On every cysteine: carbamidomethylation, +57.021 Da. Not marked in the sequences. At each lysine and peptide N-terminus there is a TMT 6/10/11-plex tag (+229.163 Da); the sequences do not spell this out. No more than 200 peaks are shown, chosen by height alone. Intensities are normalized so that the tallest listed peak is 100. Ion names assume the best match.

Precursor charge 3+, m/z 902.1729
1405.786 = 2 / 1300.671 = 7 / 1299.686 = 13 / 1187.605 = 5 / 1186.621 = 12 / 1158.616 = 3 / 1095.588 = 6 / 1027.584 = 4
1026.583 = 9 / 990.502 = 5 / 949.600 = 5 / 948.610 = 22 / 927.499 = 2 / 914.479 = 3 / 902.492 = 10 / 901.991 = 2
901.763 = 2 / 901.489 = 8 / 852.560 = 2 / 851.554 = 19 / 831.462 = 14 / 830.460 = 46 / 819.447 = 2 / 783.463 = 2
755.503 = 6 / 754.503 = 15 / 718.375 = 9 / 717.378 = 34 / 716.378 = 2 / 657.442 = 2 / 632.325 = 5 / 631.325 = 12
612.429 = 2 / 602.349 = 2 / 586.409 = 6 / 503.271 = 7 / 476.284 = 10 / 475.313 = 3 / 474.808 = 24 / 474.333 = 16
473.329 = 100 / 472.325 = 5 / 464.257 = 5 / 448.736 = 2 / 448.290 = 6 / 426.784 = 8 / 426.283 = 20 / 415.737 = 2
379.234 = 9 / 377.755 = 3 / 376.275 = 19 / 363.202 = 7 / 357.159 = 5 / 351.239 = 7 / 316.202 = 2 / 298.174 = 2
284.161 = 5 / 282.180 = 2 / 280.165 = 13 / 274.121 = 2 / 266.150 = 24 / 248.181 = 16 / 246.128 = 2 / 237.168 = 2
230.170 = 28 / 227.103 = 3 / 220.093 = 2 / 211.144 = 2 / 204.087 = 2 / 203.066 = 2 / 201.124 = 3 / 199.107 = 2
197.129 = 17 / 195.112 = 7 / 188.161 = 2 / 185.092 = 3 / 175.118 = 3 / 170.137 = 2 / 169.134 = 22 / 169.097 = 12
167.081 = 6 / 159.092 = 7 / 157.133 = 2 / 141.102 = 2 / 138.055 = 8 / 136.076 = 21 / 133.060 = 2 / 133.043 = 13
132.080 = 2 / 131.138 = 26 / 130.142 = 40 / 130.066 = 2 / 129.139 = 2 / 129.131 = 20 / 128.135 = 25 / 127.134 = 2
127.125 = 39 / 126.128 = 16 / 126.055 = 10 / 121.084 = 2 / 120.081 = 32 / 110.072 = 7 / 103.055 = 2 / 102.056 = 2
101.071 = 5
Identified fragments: y1 +K = 376.28, y2 +P = 473.33, y2++ = 237.17, y3 +I = 586.41, y4 +A = 657.44, y5 +P = 754.50, y5++ = 377.76, y6 +P = 851.55, y6++ = 426.28, y7 +P = 948.61, y7++ = 474.81, b3 +WSV = 602.35, b4 +D = 717.38, b5 +L = 830.46, b7 +PV = 1026.58, b8 +C = 1186.62, b9 +L = 1299.69, a8 = 1158.62, int(PA-CO) = 141.10, int(PA) = 169.10, int(PV-CO) = 169.13, int(PP) = 195.11, int(PV) = 197.13, int(VT) = 201.12, int(LP) = 211.14, int(CL-CO) = 246.13, int(PPA) = 266.15, int(CL) = 274.12, int(PVT-H2O) = 280.17, int(PAI) = 282.18, int(PVT) = 298.17, int(PVC) = 357.16, int(PPPA) = 363.20, int(PPAI) = 379.23, int(PPPAI) = 476.28, imm C(cam) = 133.04, imm W = 159.09, intact tag = 230.17, tag reporter = 126.13, tag reporter = 127.13, tag reporter = 127.13, tag reporter = 128.14, tag reporter = 129.13, tag reporter = 129.14, tag reporter = 130.14, tag reporter = 131.14, int(PV-CO) isotope = 170.14, y6++ isotope = 426.78, y2 isotope = 474.33, y7++ isotope = 475.31, b4 isotope = 718.38, y5 isotope = 755.50, b5 isotope = 831.46, y6 isotope = 852.56, b7 isotope = 1027.58
Candidates:
1. WSVDLPVCLPVTCPPPAIPK [99%]
PTMs: only the fixed ones
Elemental formula: C120[13C]8H204N26[15N]2O31S2
Precursor mass error: +2.6 ppm
Backbone bonds with an ion: 13 of 19
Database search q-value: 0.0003
Protein match: Beta-2-glycoprotein 1 (APOH, A0ABI7X0V5)
Location: 130-149
Species: Felis catus
Residues the ladder does not order: W1-V3, P6-V7, P10-C13

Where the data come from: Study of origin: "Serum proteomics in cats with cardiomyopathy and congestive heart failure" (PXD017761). The sample comes from Felis catus. Experimental condition: material: serum. The protein sample was treated with trypsin for digestion. Acquired on Q Exactive.